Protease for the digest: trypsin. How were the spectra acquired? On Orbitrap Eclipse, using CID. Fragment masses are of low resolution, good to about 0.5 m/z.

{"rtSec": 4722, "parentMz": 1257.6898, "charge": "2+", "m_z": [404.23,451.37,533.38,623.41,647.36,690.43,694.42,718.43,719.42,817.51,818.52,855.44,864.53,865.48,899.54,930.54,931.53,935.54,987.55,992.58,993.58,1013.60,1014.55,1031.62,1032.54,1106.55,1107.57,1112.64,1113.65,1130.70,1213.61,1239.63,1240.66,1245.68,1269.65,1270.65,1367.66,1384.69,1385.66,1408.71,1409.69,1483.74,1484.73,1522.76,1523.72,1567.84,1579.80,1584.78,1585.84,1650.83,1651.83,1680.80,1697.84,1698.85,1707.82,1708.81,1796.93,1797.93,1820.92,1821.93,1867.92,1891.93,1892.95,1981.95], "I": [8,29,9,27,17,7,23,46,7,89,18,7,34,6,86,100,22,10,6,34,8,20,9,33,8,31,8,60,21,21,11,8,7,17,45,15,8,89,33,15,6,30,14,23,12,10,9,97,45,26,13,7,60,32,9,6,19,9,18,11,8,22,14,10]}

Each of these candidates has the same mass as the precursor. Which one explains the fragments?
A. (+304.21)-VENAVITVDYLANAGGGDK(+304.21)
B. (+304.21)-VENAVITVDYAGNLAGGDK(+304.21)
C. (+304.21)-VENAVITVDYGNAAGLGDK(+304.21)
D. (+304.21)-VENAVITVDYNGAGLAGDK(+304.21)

Which one? D, (+304.21)-VENAVITVDYNGAGLAGDK(+304.21). Matched b and y ions per candidate: 23 for A, 24 for B, 26 for C and 31 for D.

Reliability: 99%
Matched peaks: [(451.37, "y_1"), (623.41, "y_3"), (694.42, "y_4"), (864.53, "y_6"), (935.54, "y_7"), (992.58, "y_8"), (1106.55, "y_9"), (1269.65, "y_10"), (1384.69, "y_11"), (1483.74, "y_12"), (1584.78, "y_13"), (1697.84, "y_14"), (1796.93, "y_15"), (1867.92, "y_16"), (1981.95, "y_17"), (404.23, "b_1"), (533.38, "b_2"), (647.36, "b_3"), (718.43, "b_4"), (817.51, "b_5"), (930.54, "b_6"), (1031.62, "b_7"), (1130.70, "b_8"), (1245.68, "b_9"), (1408.71, "b_10"), (1522.76, "b_11"), (1579.80, "b_12"), (1650.83, "b_13"), (1707.82, "b_14"), (1820.92, "b_15"), (1891.93, "b_16"), (1367.66, "y_11-NH3"), (1567.84, "y_13-NH3"), (1680.80, "y_14-NH3"), (1013.60, "b_7-H2O"), (1112.64, "b_8-H2O"), (690.43, "a_4"), (719.42, "b_4 isotope"), (818.52, "b_5 isotope"), (865.48, "y_6 isotope"), (931.53, "b_6 isotope"), (993.58, "y_8 isotope"), (1032.54, "b_7 isotope"), (1107.57, "y_9 isotope"), (1270.65, "y_10 isotope"), (1385.66, "y_11 isotope"), (1409.69, "b_10 isotope"), (1484.73, "y_12 isotope"), (1523.72, "b_11 isotope"), (1585.84, "y_13 isotope"), (1651.83, "b_13 isotope"), (1698.85, "y_14 isotope"), (1708.81, "b_14 isotope"), (1797.93, "y_15 isotope"), (1821.93, "b_15 isotope"), (1892.95, "b_16 isotope")]